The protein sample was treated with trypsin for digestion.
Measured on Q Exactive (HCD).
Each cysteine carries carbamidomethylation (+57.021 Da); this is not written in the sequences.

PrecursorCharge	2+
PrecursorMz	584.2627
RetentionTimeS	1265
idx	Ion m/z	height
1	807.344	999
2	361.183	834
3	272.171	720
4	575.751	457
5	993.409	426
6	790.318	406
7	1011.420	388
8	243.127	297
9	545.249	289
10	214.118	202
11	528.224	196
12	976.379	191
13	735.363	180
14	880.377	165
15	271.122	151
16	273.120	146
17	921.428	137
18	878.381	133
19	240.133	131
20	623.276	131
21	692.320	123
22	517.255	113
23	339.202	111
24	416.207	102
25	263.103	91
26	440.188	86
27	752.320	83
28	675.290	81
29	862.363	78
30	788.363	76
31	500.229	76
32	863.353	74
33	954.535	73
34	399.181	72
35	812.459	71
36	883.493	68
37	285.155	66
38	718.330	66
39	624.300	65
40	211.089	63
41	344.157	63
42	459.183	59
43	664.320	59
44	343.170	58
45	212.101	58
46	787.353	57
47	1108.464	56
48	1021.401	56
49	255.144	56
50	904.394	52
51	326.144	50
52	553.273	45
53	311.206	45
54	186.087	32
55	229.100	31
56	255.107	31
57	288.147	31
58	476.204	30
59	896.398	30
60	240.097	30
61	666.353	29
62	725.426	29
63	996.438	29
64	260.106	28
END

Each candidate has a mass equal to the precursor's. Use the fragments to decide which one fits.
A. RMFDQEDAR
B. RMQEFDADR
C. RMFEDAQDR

Choice B, RMQEFDADR. Counting the matched b and y ions gives 6 for A, 13 for B and 5 for C.

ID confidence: almost certain, 99%
Interpreted peaks: 260.106 internal MQ, 263.103 internal FD, 271.122 b2-17, 273.120 y2-17, 288.147 b2, 343.170 y3-18, 344.157 y3-17, 361.183 y3, 399.181 b3-17, 416.207 b3, 459.183 y4-17, 476.204 y4, 517.255 a4, 528.224 b4-17, 545.249 b4, 575.751 prec-17^2+, 623.276 y5, 664.320 a5, 675.290 b5-17, 692.320 b5, 752.320 y6, 790.318 b6-17, 807.344 b6, 862.363 y7-18, 863.353 y7-17, 878.381 b7, 880.377 y7, 976.379 b8-17, 993.409 b8, 1011.420 y8